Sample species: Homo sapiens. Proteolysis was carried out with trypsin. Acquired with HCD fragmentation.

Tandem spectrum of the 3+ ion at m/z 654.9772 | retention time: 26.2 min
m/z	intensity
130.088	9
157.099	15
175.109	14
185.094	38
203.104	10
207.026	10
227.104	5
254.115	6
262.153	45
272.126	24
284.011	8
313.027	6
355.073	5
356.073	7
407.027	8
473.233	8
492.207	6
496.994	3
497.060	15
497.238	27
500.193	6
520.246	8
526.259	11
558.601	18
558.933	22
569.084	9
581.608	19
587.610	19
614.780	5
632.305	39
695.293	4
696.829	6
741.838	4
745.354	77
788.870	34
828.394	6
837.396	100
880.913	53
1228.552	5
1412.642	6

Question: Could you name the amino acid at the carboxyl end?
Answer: It is arginine (R).

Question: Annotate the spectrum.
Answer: 175.109 [a2], 185.094 [b2-H2O], 203.104 [b2], 227.104 [internal PE], 262.153 [y2], 272.126 [b3-H2O], 526.259 [y10++], 558.601 [y16+++], 558.933 [y16+++ 13C], 587.610 [y17+++], 632.305 [y12++], 696.829 [y13++], 741.838 [b15-NH3++], 745.354 [y14++], 788.870 [y15++], 828.394 [y16-H2O++], 837.396 [y16++], 880.913 [y17++]

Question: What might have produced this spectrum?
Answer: TTSPSPEPDRLSGSSSDSR
Estimated probability: 0.99